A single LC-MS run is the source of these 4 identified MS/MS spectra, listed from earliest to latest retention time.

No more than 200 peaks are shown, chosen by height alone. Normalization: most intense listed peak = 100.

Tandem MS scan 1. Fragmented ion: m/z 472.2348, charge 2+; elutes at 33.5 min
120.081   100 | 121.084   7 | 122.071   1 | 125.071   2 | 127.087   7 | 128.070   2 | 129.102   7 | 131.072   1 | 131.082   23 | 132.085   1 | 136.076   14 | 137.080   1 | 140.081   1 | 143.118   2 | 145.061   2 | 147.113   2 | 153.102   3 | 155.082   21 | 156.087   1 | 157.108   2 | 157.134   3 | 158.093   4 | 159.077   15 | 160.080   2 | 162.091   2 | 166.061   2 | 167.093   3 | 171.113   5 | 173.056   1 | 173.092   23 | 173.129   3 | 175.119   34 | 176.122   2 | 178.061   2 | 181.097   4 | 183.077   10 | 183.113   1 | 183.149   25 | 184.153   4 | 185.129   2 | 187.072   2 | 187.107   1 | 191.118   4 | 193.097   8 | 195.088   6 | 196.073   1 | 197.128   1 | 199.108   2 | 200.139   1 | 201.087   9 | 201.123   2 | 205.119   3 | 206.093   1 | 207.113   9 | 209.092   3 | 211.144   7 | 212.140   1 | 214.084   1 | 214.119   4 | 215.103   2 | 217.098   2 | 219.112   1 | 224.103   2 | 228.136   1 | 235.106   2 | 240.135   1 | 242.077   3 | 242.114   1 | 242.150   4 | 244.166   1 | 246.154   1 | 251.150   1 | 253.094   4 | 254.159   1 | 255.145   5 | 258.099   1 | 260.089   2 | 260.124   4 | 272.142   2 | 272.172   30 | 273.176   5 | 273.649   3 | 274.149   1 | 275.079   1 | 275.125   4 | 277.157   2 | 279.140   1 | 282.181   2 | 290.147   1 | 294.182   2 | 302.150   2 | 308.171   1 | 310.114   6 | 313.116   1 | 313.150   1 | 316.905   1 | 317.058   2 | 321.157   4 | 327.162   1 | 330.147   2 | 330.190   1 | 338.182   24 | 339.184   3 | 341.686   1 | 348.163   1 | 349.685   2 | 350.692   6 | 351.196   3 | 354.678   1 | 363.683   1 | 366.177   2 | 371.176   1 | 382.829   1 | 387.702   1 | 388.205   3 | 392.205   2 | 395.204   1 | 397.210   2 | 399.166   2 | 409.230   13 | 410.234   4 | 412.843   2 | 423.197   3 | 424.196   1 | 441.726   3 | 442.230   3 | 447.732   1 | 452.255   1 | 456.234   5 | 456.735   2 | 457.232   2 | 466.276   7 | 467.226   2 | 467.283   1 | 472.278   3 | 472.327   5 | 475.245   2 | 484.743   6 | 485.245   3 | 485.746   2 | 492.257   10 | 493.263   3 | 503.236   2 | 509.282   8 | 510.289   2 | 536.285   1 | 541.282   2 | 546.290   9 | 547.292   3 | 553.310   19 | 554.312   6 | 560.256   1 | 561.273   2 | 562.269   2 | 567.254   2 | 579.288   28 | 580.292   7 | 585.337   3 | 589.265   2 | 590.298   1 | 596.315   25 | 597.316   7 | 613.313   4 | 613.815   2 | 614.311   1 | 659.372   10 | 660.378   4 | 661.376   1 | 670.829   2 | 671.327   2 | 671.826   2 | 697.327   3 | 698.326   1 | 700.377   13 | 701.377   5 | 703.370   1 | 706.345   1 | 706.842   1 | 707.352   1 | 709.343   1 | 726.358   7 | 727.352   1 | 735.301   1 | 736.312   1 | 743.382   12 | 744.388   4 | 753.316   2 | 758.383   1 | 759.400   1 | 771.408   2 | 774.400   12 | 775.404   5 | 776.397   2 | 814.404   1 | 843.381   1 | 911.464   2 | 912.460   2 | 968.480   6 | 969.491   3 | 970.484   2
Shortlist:
- EAFSK[Carbamyl]YR - 0.90
Mods: carbamylation on K5 | Theoretical neutral mass: 942.4559 Da | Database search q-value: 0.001 | Order not shown by the fragments: E1-A2
Ion assignments: 120.081 (imm(F)), 121.084 (imm(F) M+1), 136.076 (imm(Y)), 137.080 (imm(Y) M+1), 157.108 (y1-18), 158.093 (y1-17), 173.092 (a2), 175.119 (y1), 176.122 (y1 M+1), 183.077 (b2-18), 191.118 (int AF-28), 201.087 (b2), 207.113 (int FS-28), 217.098 (int FS-18), 219.112 (int AF), 235.106 (int FS), 290.147 (y4-17^2), 321.157 (y2-17), 330.147 (b3-18), 338.182 (y2), 339.184 (y2 M+1), 363.683 (y5-17^2), 492.257 (y3-17), 493.263 (y3-17 M+1), 509.282 (y3), 510.289 (y3 M+1), 579.288 (y4-17), 580.292 (y4-17 M+1), 589.265 (b5-17), 596.315 (y4), 597.316 (y4 M+1), 726.358 (y5-17), 743.382 (y5), 744.388 (y5 M+1)

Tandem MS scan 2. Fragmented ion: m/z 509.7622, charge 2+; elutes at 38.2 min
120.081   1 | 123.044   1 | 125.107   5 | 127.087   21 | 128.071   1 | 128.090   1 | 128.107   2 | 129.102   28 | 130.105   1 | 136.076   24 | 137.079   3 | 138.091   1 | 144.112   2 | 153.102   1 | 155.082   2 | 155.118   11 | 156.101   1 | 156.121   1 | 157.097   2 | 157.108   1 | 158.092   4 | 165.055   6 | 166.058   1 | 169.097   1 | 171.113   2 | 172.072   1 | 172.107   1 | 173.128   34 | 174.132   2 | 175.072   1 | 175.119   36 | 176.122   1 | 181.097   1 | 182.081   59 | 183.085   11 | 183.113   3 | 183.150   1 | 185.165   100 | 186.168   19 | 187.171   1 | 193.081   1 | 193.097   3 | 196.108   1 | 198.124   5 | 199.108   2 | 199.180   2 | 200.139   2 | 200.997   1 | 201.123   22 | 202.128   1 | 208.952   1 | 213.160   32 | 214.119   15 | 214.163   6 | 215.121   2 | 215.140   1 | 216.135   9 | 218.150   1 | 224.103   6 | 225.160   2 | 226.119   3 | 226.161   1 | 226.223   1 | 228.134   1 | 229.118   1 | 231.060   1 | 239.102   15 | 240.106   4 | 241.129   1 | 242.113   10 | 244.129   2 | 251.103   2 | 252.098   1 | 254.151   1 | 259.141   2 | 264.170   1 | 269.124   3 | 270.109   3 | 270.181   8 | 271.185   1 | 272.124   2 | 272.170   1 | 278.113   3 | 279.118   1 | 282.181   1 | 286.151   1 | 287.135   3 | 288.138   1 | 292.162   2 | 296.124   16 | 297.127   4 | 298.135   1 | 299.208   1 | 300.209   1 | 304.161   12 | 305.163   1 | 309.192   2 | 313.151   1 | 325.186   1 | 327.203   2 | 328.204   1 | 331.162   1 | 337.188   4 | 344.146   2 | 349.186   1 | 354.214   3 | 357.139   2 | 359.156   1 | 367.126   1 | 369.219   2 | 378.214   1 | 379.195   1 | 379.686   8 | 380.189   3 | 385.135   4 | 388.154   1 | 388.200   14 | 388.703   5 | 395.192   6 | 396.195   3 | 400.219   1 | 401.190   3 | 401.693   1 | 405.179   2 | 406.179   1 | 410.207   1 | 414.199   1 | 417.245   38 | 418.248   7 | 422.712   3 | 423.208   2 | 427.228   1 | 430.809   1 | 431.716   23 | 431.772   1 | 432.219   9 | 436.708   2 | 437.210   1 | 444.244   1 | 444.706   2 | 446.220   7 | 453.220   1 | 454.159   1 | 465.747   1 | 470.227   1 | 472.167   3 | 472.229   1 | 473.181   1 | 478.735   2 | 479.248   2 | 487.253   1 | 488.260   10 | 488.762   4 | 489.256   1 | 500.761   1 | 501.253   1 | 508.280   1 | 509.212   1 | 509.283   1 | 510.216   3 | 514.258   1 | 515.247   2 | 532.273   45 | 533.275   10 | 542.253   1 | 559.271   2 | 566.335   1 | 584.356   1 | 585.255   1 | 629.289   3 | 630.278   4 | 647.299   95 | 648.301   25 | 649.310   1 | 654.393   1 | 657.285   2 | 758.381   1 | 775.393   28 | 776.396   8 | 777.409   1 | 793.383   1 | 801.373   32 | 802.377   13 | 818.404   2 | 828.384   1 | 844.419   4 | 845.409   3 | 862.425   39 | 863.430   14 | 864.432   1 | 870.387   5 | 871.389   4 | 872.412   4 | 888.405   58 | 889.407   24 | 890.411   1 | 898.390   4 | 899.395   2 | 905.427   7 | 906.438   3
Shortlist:
- [Carbamyl]-LSKDDIER - 0.90
Mods: carbamylation on the N-terminus | Theoretical neutral mass: 1017.5091 Da | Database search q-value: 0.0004 | Order not shown by the fragments: none
Ion assignments: 129.102 (a1), 130.105 (a1 M+1), 157.097 (b1), 157.108 (y1-18), 158.092 (y1-17), 175.119 (y1), 176.122 (y1 M+1), 201.123 (int DI-28), 202.128 (int DI-28 M+1), 216.135 (a2), 226.119 (b2-18), 229.118 (int DI), 231.060 (int DD), 244.129 (b2), 286.151 (y2-18), 287.135 (y2-17), 288.138 (y2-17 M+1), 304.161 (y2), 305.163 (y2 M+1), 313.151 (int SKD-18), 331.162 (int SKD), 344.146 (int DDI), 354.214 (b3-18), 359.156 (int KDD), 379.195 (y6-18^2), 379.686 (y6-17^2), 380.189 (y6-17^2 M+1), 388.200 (y6^2), 388.703 (y6^2 M+1), 400.219 (y3-17), 417.245 (y3), 418.248 (y3 M+1), 423.208 (y7-17^2), 431.716 (y7^2), 432.219 (y7^2 M+1), 470.227 (b4-17), 487.253 (b4), 500.761 (precursor-18^2), 501.253 (precursor-17^2), 514.258 (y4-18), 515.247 (y4-17), 532.273 (y4), 533.275 (y4 M+1), 585.255 (b5-17), 629.289 (y5-18), 630.278 (y5-17), 647.299 (y5), 648.301 (y5 M+1), 649.310 (y5 M+2), 775.393 (y6), 776.396 (y6 M+1), 862.425 (y7), 863.430 (y7 M+1), 864.432 (y7 M+2)

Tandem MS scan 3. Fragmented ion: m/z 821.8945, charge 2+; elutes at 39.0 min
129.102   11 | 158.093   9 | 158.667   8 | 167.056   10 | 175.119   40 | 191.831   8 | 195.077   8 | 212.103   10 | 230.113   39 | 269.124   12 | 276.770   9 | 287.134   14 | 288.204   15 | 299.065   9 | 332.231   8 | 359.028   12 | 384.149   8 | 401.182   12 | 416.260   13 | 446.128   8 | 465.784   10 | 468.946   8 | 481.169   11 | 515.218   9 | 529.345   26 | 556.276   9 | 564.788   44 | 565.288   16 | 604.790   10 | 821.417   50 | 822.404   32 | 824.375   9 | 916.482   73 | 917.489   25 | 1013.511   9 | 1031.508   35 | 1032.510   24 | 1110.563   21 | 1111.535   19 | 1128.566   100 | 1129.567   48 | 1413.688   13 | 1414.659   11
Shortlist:
- TQGNNPN[Deamidated]GNTDIQLR - 0.98
Mods: deamidation on N7 | Theoretical neutral mass: 1641.7707 Da | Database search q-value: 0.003 | Order not shown by the fragments: T1-Q2, G8-D11
Ion assignments: 158.093 (y1-17), 175.119 (y1), 212.103 (b2-18), 230.113 (b2), 269.124 (b3-18), 287.134 (b3), 288.204 (y2), 384.149 (b4-17), 401.182 (b4), 416.260 (y3), 515.218 (b5), 529.345 (y4), 556.276 (y10-17^2), 564.788 (y10^2), 565.288 (y10^2 M+1), 916.482 (y8), 917.489 (y8 M+1), 1031.508 (y9), 1032.510 (y9 M+1), 1110.563 (y10-18), 1111.535 (y10-17), 1128.566 (y10), 1129.567 (y10 M+1)

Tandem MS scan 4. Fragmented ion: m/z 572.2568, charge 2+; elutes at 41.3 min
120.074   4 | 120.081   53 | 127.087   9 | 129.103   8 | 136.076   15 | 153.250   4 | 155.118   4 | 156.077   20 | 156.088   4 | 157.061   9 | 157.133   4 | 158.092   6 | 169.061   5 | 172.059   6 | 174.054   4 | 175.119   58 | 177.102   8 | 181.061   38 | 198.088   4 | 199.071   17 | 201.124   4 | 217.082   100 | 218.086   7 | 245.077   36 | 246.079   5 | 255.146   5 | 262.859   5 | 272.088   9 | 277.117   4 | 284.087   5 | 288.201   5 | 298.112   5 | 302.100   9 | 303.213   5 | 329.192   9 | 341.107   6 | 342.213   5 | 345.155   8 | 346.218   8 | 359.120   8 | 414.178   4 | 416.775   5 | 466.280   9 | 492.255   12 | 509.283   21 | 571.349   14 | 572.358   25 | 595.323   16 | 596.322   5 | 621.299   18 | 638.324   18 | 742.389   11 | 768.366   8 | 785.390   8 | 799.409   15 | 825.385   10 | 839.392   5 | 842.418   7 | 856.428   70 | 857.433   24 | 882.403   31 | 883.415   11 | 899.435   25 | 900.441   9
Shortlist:
- DEGGFEYK[Carbamyl]R - 0.90
Mods: carbamylation on K8 | Theoretical neutral mass: 1142.4993 Da | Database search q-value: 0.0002 | Order not shown by the fragments: D1-E2
Ion assignments: 120.081 (imm(F)), 136.076 (imm(Y)), 158.092 (y1-17), 175.119 (y1), 217.082 (a2), 218.086 (a2 M+1), 245.077 (b2), 246.079 (b2 M+1), 277.117 (int FE), 284.087 (b3-18), 302.100 (b3), 329.192 (y2-17), 341.107 (b4-18), 346.218 (y2), 359.120 (b4), 492.255 (y3-17), 509.283 (y3), 621.299 (y4-17), 638.324 (y4), 768.366 (y5-17), 785.390 (y5), 825.385 (y6-17), 842.418 (y6), 882.403 (y7-17), 899.435 (y7), 900.441 (y7 M+1)

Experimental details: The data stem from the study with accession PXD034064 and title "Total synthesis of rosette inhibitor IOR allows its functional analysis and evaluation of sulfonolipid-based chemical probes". The study examines the function and protein binding partners of the bacterial sulfonolipid IOR-1A, an inhibitor of rosette formation in the choanoflagellate Salpingoeca rosetta. Synthetic photoaffinity IOR probes were applied to live cells or lysates of S. rosetta and of the bacteria Algoriphagus machipongonensis and Echinicola pacifica. After UV crosslinking, probe-bound proteins were enriched and identified by chemical proteomics. Photoaffinity probe (7.5 µM) labelling with UV crosslinking, then click chemistry to biotin-TAMRA. Streptavidin enrichment with on-bead trypsin/Lys-C digestion, or in-gel digestion. Nano-LC on a 50 cm C18 column, DDA on Q Exactive Plus/HF. Proteins were digested with trypsin.